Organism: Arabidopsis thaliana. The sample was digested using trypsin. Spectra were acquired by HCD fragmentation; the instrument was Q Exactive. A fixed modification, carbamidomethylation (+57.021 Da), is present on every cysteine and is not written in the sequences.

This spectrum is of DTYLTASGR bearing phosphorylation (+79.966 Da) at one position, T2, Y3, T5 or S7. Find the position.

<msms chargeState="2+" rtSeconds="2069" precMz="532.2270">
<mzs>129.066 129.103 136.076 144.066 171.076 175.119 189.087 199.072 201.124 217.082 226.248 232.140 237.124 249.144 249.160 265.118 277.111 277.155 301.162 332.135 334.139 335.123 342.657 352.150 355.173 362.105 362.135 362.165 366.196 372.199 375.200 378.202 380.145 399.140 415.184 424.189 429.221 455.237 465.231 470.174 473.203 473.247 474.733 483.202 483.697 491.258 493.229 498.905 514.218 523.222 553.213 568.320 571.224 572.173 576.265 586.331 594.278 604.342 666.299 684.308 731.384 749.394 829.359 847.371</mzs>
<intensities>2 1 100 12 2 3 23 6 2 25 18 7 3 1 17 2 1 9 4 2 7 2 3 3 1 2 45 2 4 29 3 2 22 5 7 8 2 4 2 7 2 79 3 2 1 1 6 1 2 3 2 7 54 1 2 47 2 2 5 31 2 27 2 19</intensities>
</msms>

The residue carrying it is S7: DTYLTAS(ph)GR. Placement on S7 fits y3 at 399.140, y4 at 470.174 and b5 at 594.278; placement on T5 does not. When tested against b3 at 380.145, y5 at 571.224 and y6 at 684.308, the placement at S7 holds and the placement at Y3 does not. The ions b2 at 217.082, y5 at 571.224 and y6 at 684.308 fit S7 and not T2.

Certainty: 99%
Fragment assignments:
ion	m/z
immonium Y	136.076
y1	175.119
a2	189.087
b2-H2O	199.072
b2	217.082
y2	232.140
y5-H3PO4^2	237.124
int. YL-CO	249.160
int. TY	265.118
y5-H2O^2	277.111
int. YL	277.155
y3-H3PO4	301.162
y6^2	342.657
a3	352.150
b3-H2O	362.135
y4-H3PO4	372.199
y7-H3PO4^2	375.200
int. TYL	378.202
b3	380.145
y3	399.140
y7-H2O^2	415.184
y7^2	424.189
a4	465.231
y4	470.174
y5-H3PO4	473.247
b4	493.229
parent-H2O^2	523.222
y5-H2O	553.213
y5	571.224
b5-H2O	576.265
y6-H3PO4	586.331
b5	594.278
y6-H2O	666.299
y6	684.308
y7-H3PO4	749.394
y7-H2O	829.359
y7	847.371